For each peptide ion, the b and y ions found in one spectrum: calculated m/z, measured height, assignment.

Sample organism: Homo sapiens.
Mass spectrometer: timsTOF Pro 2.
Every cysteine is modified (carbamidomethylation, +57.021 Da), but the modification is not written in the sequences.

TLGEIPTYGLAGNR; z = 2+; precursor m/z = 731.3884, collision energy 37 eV
<pre>
215.139 58 (b2)
272.160 87 (b3)
346.183 78 (y3)
401.203 100 (b4)
514.287 60 (b5)
530.305 55 (y5)
611.340 15 (b6)
750.389 21 (y7)
851.437 45 (y8)
932.472 31 (b9)
948.490 49 (y9)
1061.574 61 (y10)
1247.638 32 (y12)
</pre>

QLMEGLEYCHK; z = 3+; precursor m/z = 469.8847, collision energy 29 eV
<pre>
242.150 46 (b2)
284.172 61 (y2)
373.190 48 (b3)
444.202 61 (y3)
583.752 66 (y9^2)
607.266 100 (y4)
631.271 66 (b10^2)
736.308 76 (y5)
849.392 45 (y6)
906.414 36 (y7)
</pre>

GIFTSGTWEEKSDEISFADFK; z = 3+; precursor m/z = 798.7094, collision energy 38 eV
<pre>
294.181 77 (y2)
714.346 40 (y6)
827.430 57 (y7)
1038.974 45 (y18^2)
1071.499 48 (y9)
1112.508 100 (y19^2)
</pre>

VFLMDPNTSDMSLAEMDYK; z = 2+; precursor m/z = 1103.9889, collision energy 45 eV
<pre>
360.228 50 (b3)
425.203 48 (y3)
491.269 15 (b4)
606.296 56 (b5)
685.286 100 (y5)
756.323 51 (y6)
956.439 50 (y8)
1289.539 28 (y11)
1504.629 22 (y13)
</pre>

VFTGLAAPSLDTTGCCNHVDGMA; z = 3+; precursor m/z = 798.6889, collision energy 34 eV
<pre>
247.144 73 (b2)
518.297 100 (b5)
589.334 67 (b6)
611.226 98 (y11^2)
629.271 80 (y6)
660.372 57 (b7)
743.314 12 (y7)
775.805 74 (y14^2)
819.321 90 (y15^2)
903.345 53 (y8)
1023.938 72 (y20^2)
1063.375 65 (y9)
1072.567 40 (b11)
1087.486 91 (b21^2)
1120.397 52 (y10)
1153.006 67 (b22^2)
1173.615 51 (b12)
</pre>

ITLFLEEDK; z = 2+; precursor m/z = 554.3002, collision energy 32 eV
<pre>
215.139 62 (b2)
328.223 54 (b3)
391.182 44 (y3)
475.292 55 (b4)
520.225 100 (y4)
633.309 70 (y5)
780.377 45 (y6)
893.461 80 (y7)
994.509 55 (y8)
</pre>

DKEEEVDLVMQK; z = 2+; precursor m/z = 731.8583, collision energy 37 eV
<pre>
244.129 73 (b2)
373.172 52 (b3)
406.212 55 (y3)
502.214 94 (b4)
505.280 100 (y4)
618.364 68 (y5)
730.325 61 (b6)
733.391 67 (y6)
832.460 35 (y7)
845.352 51 (b7)
958.436 82 (b8)
961.502 67 (y8)
1057.505 47 (b9)
1090.545 32 (y9)
1188.545 78 (b10)
1219.588 63 (y10)
</pre>

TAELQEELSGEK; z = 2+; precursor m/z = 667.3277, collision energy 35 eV
<pre>
302.135 39 (b3)
420.209 24 (y4)
533.293 49 (y5)
543.277 50 (b5)
662.336 100 (y6)
791.378 65 (y7)
801.362 25 (b7)
919.437 68 (y8)
1001.479 67 (b9)
1032.521 44 (y9)
1161.563 42 (y10)
1187.543 39 (b11)
1232.600 49 (y11)
</pre>